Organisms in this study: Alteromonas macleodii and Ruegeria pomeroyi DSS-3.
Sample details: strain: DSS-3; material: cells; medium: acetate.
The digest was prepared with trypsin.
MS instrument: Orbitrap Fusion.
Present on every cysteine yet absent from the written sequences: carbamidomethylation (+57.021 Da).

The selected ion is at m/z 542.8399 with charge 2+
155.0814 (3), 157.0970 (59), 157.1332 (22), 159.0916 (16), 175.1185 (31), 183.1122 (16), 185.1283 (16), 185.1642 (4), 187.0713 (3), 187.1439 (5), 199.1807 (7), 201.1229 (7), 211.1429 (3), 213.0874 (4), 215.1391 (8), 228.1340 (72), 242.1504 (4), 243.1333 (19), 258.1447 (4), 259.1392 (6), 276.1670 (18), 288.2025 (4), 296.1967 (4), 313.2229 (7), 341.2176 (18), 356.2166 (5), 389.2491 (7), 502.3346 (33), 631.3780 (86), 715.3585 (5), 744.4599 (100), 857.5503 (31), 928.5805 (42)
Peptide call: GVALLELITR (99%)
Modifications: none
Chemical formula: C49H89N13O14
Error: +0.0 ppm
Share of listed intensity explained: 88%
Cleavages seen: 8 of 9
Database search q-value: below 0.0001
From protein: Winged helix-turn-helix domain-containing protein (SPO3685, Q5LM79)
Position in protein: 31-40
Identified fragments:
y6: 744.4599
y5: 631.3780
b3: 228.1340
b2: 157.0970
y8: 928.5805
y4: 502.3346
y1: 175.1185
y7: 857.5503
int(AL-CO): 157.1332
int(LE): 243.1333
b4: 341.2176
y2: 276.1670
int(AL): 185.1283
int(IT): 215.1391
a4: 313.2229
y3: 389.2491
y2-NH3: 259.1392
int(LLE): 356.2166
int(IT-CO): 187.1439